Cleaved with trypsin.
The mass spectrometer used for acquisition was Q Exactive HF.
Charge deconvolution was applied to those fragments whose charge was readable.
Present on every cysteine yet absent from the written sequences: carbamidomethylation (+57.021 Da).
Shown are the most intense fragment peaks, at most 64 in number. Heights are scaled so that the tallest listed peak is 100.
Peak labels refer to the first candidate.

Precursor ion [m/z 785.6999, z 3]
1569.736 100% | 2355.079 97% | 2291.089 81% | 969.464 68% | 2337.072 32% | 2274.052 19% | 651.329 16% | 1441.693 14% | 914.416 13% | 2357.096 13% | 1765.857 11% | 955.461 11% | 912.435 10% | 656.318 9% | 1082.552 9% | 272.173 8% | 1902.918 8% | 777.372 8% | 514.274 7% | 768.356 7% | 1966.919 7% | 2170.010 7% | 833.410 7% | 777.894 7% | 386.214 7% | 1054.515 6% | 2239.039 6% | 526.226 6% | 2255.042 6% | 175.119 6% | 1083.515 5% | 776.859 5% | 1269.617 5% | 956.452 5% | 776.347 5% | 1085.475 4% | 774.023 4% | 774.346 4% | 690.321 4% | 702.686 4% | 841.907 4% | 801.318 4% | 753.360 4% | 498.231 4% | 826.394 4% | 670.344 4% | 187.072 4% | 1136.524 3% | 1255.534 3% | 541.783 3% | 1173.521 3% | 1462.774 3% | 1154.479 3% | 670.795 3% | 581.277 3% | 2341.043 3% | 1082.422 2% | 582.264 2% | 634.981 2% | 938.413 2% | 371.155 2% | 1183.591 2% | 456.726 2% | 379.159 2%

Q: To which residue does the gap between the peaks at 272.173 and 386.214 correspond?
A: Gap 114.041: asparagine (N), residue mass 114.043.

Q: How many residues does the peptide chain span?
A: Residue count: 21.

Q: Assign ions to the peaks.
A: 175.119 is y1 +R; 272.173 is y2 +P; 386.214 is y3 +N; 514.274 is y4 +Q; 651.329 is y5 +H; 912.435 is y7 +FN; 456.726 is y7++; 969.464 is y8 +G; 1082.552 is y9 +L; 541.783 is y9++; 1183.591 is y10 +T; 1441.693 is y13 +GNS; 777.894 is y14++ +I; 841.907 is y15++ +Q; 1966.919 is y17 +HM[+15.9949]; 187.072 is b2 +DA; 526.226 is b5 +TTH; 801.318 is b7 +M[+15.9949]Q; 914.416 is b8 +I; 1085.475 is b10 +GN; 833.410 is y15-NH3++; 371.155 is b4-H2O; 1154.479 is b11-H2O; 1255.534 is b12-H2O; 498.231 is a5; 2355.079 is prec

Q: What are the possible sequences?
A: DATTHM[+15.9949]QIGNSTLGFNHQNPR (almost certain, 99%)

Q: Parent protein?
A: GYF domain-containing protein (At1g24300, F4I983), residues 1084 to 1104; number of other genes with the same peptide: 4.

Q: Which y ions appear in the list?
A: y1, y2, y3, y4, y5, y7, y8, y9, y10, y13, y14, y15 and y17.

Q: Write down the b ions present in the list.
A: b2, b5, b7, b8 and b10.

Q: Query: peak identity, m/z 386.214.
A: The signal at m/z 386.214 is annotated y3: the last 3 residues (NPR), charge 1+.